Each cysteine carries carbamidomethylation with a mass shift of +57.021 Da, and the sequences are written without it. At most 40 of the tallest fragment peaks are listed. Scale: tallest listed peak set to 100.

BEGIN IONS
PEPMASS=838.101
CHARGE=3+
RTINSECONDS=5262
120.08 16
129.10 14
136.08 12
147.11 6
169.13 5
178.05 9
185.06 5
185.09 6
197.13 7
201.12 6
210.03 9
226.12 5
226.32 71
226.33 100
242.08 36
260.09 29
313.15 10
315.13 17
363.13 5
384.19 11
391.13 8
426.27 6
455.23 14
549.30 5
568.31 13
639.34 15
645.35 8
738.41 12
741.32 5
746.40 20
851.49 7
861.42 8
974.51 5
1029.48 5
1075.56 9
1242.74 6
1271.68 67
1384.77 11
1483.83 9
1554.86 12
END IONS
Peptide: N[Deamidated]SGMPSGAAAIAVLPVTLDTPMNRK [strong]
Modified residues: deamidation on N1
Elemental formula: C107H182N30O35S2
Cleavages seen: 12 of 24
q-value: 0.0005
Source protein: Dihydropteridine reductase (Qdpr, P11348)
Stretches of unproven order: N1-G3, P5-I11, P15-V16, P21-R24
Annotation: {"129.10": "y1-H2O", "147.11": "y1", "185.06": "b2-H2O", "242.08": "b3-H2O", "260.09": "b3", "313.15": "int. PSGA", "363.13": "a4", "384.19": "int. PSGAA", "391.13": "b4", "455.23": "int. PSGAAA", "645.35": "y5", "746.40": "y6", "861.42": "y7", "974.51": "y8", "1075.56": "y9", "1271.68": "y11", "1384.77": "y12", "1483.83": "y13", "1554.86": "y14"}

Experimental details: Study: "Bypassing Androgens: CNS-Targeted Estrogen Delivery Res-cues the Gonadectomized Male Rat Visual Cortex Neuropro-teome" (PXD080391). The biological source of the sample is Rattus norvegicus. Sample conditions: strain: Brown Norway; material: visual cortex. For digestion, trypsin was used. MS used: Orbitrap Exploris 480.